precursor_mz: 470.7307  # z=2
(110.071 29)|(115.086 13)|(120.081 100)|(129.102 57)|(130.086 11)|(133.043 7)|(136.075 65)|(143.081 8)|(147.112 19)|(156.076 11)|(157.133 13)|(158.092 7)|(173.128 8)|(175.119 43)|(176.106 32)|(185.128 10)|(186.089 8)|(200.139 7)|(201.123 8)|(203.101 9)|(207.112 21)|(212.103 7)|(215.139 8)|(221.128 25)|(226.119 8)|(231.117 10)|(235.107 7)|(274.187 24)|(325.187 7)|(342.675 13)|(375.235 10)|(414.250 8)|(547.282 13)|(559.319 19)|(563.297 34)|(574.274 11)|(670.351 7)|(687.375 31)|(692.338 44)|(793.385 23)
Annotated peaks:
175.12	y1
274.19	y2
375.24	y3
563.30	y5
692.34	y6
793.39	y7
158.09	y1-NH3
221.13	a2
173.13	int. TV-CO
201.12	int. TV
120.08	immonium F
Proposed sequence: FTEGMTVR - firm, 99%
Molecular formula: C40H65N11O13S | Precursor mass error: -1.7 ppm | Intensity explained: 41% | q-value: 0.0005 | Residues whose order the peaks leave open: G4-M5

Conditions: The study tests how 312 therapeutic compounds affect the metaproteomes of six ex vivo cultured human gut microbiota, looking at functional redundancy and antimicrobial resistance proteins. This deposit holds two label-free runs from the drug-screen plates. Recorded for this sample: organism: human gut metagenome; material: feces (ex vivo cultured gut microbiota). enzyme=trypsin. These are HCD spectra acquired on Orbitrap Exploris 480.